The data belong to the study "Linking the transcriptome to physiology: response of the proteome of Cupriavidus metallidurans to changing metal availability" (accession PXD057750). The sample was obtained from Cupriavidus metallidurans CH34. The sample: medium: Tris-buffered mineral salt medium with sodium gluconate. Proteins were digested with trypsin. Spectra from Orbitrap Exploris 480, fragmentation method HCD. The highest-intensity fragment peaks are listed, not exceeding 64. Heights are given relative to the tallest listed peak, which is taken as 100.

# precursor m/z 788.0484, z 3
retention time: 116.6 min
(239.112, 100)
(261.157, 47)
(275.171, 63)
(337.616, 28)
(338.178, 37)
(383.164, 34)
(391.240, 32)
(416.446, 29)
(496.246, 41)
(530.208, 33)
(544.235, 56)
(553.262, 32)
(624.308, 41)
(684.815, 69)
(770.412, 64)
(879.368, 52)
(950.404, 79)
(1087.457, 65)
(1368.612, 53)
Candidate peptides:
* HTVLEWLDPLAHASESEGEGGK: 90%
PTMs: none | Error: -0.1 ppm | Bond coverage: 7 of 21 | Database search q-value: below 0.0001 | Taxon: Cupriavidus metallidurans | Measured neutral mass: 2361.123 Da | Residues whose order the peaks leave open: H1-T2, L4-D8, P9-A11, S14-E19, G20-K22
Ions assigned: y3 = 261.157; y9 = 879.368; y10 = 950.404; y11 = 1087.457; y11 2+ = 544.235; y14 = 1368.612; y14 2+ = 684.815; b2 = 239.112; b3 = 338.178